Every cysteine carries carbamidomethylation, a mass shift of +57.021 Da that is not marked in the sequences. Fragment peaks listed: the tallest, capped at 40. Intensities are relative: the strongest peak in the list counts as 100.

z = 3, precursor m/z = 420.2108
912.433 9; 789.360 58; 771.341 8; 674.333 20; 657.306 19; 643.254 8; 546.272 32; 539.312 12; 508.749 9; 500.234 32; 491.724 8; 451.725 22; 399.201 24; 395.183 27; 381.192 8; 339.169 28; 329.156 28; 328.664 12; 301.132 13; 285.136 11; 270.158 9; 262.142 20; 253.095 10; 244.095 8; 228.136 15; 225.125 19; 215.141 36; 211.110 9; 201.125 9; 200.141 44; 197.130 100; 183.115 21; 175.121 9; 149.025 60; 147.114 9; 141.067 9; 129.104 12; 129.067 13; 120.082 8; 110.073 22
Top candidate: ELNLDQFHDK, probability 0.99
Mods: none | Elemental formula: C55H83N15O19 | Calculated monoisotopic mass: 1257.5990 Da | Intensity explained: 65% | Source protein: Calnexin (CANX, P27824) | Residues: 173-182 | Organism: Homo sapiens | Precursor neutral mass: 1257.611 Da | Order not shown by the fragments: E1-L2
Ion assignments:
m/z 110.073: immonium H
m/z 120.082: immonium F
m/z 129.104: y1-H2O
m/z 147.114: y1
m/z 200.141: int. LN-CO
m/z 215.141: a2
m/z 225.125: b2-H2O
m/z 228.136: int. LN
m/z 244.095: int. DQ
m/z 253.095: int. HD
m/z 262.142: y2
m/z 285.136: int. FH
m/z 328.664: y5-H2O^2
m/z 329.156: y5-NH3^2
m/z 339.169: b3-H2O
m/z 381.192: y3-H2O
m/z 395.183: y6^2
m/z 399.201: y3
m/z 451.725: y7^2
m/z 500.234: y8-NH3^2
m/z 508.749: y8^2
m/z 546.272: y4
m/z 657.306: y5-NH3
m/z 674.333: y5
m/z 771.341: y6-H2O
m/z 789.360: y6

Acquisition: Biological source: Homo sapiens. Dissociation method: HCD.